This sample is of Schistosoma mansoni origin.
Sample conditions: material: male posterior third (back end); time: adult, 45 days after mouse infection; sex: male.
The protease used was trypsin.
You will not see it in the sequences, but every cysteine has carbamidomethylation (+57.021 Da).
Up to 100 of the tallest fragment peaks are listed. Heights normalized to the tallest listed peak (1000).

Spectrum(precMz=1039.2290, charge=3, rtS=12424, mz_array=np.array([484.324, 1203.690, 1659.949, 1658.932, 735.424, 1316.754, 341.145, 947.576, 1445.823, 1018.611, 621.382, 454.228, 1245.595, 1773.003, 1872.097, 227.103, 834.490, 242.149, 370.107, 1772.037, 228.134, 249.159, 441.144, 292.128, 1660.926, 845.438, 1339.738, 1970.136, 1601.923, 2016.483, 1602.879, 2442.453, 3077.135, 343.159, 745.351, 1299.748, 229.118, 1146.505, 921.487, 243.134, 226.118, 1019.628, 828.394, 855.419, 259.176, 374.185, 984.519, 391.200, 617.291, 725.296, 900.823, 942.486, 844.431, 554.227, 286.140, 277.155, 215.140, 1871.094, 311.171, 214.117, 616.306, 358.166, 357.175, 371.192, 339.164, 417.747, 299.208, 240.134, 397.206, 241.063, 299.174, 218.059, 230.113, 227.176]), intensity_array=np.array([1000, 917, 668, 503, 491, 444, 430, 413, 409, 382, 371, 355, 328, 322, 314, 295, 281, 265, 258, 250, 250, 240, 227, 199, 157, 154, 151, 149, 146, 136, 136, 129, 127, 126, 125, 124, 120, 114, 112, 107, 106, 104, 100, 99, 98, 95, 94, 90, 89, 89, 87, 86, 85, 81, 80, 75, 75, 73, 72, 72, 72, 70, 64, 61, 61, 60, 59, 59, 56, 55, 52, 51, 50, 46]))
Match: LAGCPENLYQVVLGGVEIGQALVNHPLVR
ID confidence: 99%
Not ruled out: none in contention
Mods: only the fixed ones | Formula: C139H227N39O40S | Calculated mass: 3114.6648 Da | Precursor mass error: +0.1 ppm | Share of listed intensity explained: 73% | Protein match: Aldedh domain-containing protein (G4VAZ9) | Location: 215-243 | Taxon: Schistosoma mansoni | Neutral mass: 3114.665 Da | Order not shown by the fragments: L1-G3, C4-L8, Y9-Q10, G15-V16, G19-Q20, P26-R29
Fragment ions: 484.324 = y4 | 621.382 = y5 +H | 735.424 = y6 +N | 834.490 = y7 +V | 417.747 = y7^2 | 947.576 = y8 +L | 1018.611 = y9 +A | 1203.690 = y11 +GQ | 1316.754 = y12 +I | 1445.823 = y13 +E | 1601.923 = y15 +GV | 1658.932 = y16 +G | 1772.037 = y17 +L | 1871.094 = y18 +V | 1970.136 = y19 +V | 242.149 = b3 +LAG | 855.419 = b8 | 1146.505 = b10 +YQ | 1245.595 = b11 +V | 1299.748 = y12-17 | 725.296 = b7-17 | 214.117 = internal VN | 215.140 = internal EI-28 | 218.059 = internal GC | 227.103 = internal PE | 228.134 = internal NL | 229.118 = internal VE | 243.134 = internal EI | 249.159 = internal LY-28 | 277.155 = internal LY | 286.140 = internal GVE | 292.128 = internal YQ | 339.164 = internal ENL-18 | 341.145 = internal PEN | 343.159 = internal GGVE | 357.175 = internal ENL | 391.200 = internal NLY | 454.228 = internal PENL | 617.291 = internal PENLY | 745.351 = internal PENLYQ | 1659.949 = y16+i